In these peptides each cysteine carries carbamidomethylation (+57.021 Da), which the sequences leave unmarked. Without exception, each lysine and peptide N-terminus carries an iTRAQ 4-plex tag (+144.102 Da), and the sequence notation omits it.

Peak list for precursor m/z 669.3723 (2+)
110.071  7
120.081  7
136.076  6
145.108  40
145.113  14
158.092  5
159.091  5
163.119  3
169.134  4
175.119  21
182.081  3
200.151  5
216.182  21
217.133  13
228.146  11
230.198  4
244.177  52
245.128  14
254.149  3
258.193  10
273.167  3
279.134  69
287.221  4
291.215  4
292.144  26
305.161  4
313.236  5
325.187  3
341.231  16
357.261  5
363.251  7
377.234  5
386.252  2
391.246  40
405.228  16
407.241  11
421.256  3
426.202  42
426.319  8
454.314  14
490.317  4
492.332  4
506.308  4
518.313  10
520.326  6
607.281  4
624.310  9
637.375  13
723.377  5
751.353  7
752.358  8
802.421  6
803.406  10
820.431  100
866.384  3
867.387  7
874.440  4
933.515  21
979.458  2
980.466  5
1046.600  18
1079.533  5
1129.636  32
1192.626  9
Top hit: M[Oxidation]ILPVGASSFR (almost certain)
Elemental formula: C57[13C]3H100N15[15N]O16S | Mass error: +0.4 ppm | Cleavages seen: 6 of 10 | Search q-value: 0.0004 | Precursor neutral mass: 1336.730 Da | Residues the ladder does not order: G6-F10
Peak annotations: y1 (175.12), y6 (624.31), y7 (723.38), y8 (820.43), y9 (933.52), y10 (1046.60), b1 (292.14), b2 (405.23), b3 (518.31), y1-17 (158.09), y2-17 (305.16), y6-17 (607.28), y8-18 (802.42), y8-17 (803.41), b2-64 (341.23), b3-64 (454.31), a2 (377.23), a3 (490.32), parent-64^2 (637.38), PVG internal (254.15), PVGA internal (325.19), immonium F (120.08), tag ion (145.11)

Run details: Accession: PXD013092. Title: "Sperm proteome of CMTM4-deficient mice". The sample comes from Mus musculus. Sample details: material: sperm; itraq mix: Cmtm4 knockout and wild type. Proteins were cut into peptides with trypsin. The mass spectrometer was Q Exactive.